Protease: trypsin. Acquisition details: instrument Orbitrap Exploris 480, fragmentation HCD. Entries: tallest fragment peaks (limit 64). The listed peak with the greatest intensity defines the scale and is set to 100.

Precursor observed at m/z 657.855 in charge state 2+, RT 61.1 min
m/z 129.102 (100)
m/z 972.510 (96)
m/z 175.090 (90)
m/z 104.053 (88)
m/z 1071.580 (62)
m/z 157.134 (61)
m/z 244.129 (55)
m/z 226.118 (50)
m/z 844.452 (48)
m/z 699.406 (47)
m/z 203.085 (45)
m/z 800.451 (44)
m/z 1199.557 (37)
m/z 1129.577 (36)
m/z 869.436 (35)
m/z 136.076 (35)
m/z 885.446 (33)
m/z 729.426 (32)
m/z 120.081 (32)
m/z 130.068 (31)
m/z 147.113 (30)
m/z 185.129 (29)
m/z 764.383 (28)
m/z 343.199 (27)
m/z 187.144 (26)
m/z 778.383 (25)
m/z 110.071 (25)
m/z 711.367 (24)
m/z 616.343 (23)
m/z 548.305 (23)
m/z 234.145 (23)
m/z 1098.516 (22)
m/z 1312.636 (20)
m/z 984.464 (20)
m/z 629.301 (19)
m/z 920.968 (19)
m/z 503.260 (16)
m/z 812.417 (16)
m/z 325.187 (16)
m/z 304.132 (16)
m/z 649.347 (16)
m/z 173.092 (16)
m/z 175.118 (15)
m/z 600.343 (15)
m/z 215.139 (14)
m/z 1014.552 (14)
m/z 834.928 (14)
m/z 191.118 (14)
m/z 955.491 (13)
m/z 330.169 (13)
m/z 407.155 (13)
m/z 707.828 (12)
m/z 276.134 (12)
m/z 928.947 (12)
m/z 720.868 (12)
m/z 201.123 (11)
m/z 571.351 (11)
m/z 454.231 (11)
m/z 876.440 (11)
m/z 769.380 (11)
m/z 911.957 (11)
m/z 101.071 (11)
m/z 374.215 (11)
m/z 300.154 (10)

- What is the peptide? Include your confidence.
    DKVQDLLEQAR (99%)

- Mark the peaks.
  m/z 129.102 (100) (none)
m/z 972.510 (96) (y8)
m/z 175.090 (90) (none)
m/z 104.053 (88) (none)
m/z 1071.580 (62) (y9)
m/z 157.134 (61) (none)
m/z 244.129 (55) (b2)
m/z 226.118 (50) (b2-H2O)
m/z 844.452 (48) (y7)
m/z 699.406 (47) (none)
m/z 203.085 (45) (none)
m/z 800.451 (44) (none)
m/z 1199.557 (37) (none)
m/z 1129.577 (36) (none)
m/z 869.436 (35) (none)
m/z 136.076 (35) (none)
m/z 885.446 (33) (none)
m/z 729.426 (32) (y6)
m/z 120.081 (32) (none)
m/z 130.068 (31) (none)
m/z 147.113 (30) (none)
m/z 185.129 (29) (none)
m/z 764.383 (28) (none)
m/z 343.199 (27) (b3)
m/z 187.144 (26) (none)
m/z 778.383 (25) (none)
m/z 110.071 (25) (none)
m/z 711.367 (24) (none)
m/z 616.343 (23) (y5)
m/z 548.305 (23) (none)
m/z 234.145 (23) (none)
m/z 1098.516 (22) (none)
m/z 1312.636 (20) (none)
m/z 984.464 (20) (none)
m/z 629.301 (19) (none)
m/z 920.968 (19) (none)
m/z 503.260 (16) (y4)
m/z 812.417 (16) (none)
m/z 325.187 (16) (b3-H2O)
m/z 304.132 (16) (none)
m/z 649.347 (16) (precursor-NH3^2)
m/z 173.092 (16) (none)
m/z 175.118 (15) (y1)
m/z 600.343 (15) (y10^2)
m/z 215.139 (14) (none)
m/z 1014.552 (14) (none)
m/z 834.928 (14) (none)
m/z 191.118 (14) (none)
m/z 955.491 (13) (y8-NH3)
m/z 330.169 (13) (none)
m/z 407.155 (13) (none)
m/z 707.828 (12) (none)
m/z 276.134 (12) (none)
m/z 928.947 (12) (none)
m/z 720.868 (12) (none)
m/z 201.123 (11) (none)
m/z 571.351 (11) (none)
m/z 454.231 (11) (b4-NH3)
m/z 876.440 (11) (none)
m/z 769.380 (11) (none)
m/z 911.957 (11) (none)
m/z 101.071 (11) (imm Q)
m/z 374.215 (11) (y3)
m/z 300.154 (10) (none)
Probable second peptide in the scan: MATIDKLTNDGTYSNLSK (3+, m/z 657.99): y1 147.11 | b2 203.09 | y2 234.15 | b3 304.13 | y5 548.31 | y6 711.37 | y7 812.42 | y8 869.44 | y9 984.46 | y11 1199.56 | y12 1312.64